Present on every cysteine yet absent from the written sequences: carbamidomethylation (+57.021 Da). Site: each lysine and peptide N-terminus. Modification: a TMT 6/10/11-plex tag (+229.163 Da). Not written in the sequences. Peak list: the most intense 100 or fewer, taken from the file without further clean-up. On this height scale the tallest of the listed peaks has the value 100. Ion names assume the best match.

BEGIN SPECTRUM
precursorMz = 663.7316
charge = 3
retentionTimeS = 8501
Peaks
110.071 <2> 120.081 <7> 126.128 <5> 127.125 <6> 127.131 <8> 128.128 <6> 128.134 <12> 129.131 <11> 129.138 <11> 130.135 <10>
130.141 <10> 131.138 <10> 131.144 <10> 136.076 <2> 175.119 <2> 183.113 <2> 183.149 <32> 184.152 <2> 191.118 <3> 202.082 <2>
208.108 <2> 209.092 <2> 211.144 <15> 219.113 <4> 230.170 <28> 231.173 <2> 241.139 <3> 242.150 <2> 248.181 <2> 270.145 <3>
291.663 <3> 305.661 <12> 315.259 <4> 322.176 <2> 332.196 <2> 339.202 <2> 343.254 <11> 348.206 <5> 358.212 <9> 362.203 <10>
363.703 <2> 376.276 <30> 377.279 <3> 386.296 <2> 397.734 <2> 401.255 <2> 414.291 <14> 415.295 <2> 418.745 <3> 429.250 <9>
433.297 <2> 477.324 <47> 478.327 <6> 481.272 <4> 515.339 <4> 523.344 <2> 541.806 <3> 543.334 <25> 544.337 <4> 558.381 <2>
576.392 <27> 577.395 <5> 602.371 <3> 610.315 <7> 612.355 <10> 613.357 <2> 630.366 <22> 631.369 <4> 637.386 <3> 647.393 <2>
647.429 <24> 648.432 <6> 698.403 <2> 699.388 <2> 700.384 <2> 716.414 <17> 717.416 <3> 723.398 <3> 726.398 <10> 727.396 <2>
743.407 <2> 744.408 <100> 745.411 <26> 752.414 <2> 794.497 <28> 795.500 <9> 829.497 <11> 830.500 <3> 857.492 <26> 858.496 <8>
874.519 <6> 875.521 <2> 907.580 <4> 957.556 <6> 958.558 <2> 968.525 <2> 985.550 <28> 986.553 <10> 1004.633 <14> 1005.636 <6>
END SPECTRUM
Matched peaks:
ion	m/z
imm. F	120.081
reporter	126.128
reporter	127.125
reporter	127.131
reporter	128.128
reporter	128.134
reporter	129.131
reporter	129.138
reporter	130.135
reporter	130.141
reporter	131.138
reporter	131.144
internal PI-CO	183.149
internal PI-CO M+1	184.152
internal FA-CO	191.118
internal SN	202.082
internal PI	211.144
internal FA	219.113
cleaved tag	230.170
cleaved tag M+1	231.173
internal IQ	242.150
a1	315.259
internal IFA	332.196
internal IQP	339.202
b1	343.254
internal PIF	358.212
y1	376.276
y1 M+1	377.279
a2	386.296
b2	414.291
b2 M+1	415.295
internal PIFA	429.250
y2	477.324
y2 M+1	478.327
a3	515.339
b3	543.334
b3 M+1	544.337
y3-H2O	558.381
y3	576.392
y3 M+1	577.395
a4	602.371
b4-H2O	612.355
b4-H2O M+1	613.357
b4	630.366
b4 M+1	631.369
y4	647.429
y4 M+1	648.432
a5	716.414
a5 M+1	717.416
b5-H2O	726.398
b5-H2O M+1	727.396
b5	744.408
b5 M+1	745.411
y5	794.497
y5 M+1	795.500
a6	829.497
a6 M+1	830.500
b6	857.492
b6 M+1	858.496
y6	907.580
a7	957.556
a7 M+1	958.558
b7-NH3	968.525
b7	985.550
b7 M+1	986.553
y7	1004.633
y7 M+1	1005.636
Call: LAESNIQPIFAVTK
Confidence: 99%
Modifications: only the fixed ones
Chemical formula: C86[13C]8H155N19[15N]2O25
Monoisotopic mass: 1988.1712 Da
Observed mass: 1988.173 Da

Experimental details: Sample organism: Sus scrofa domesticus. The sample: material: lung tissue; tmt mix: control and hydrogen sulfide inhalation lung samples; fraction: fraction 4. Cleaved with trypsin. Instrument and fragmentation method: Orbitrap Fusion Lumos, HCD.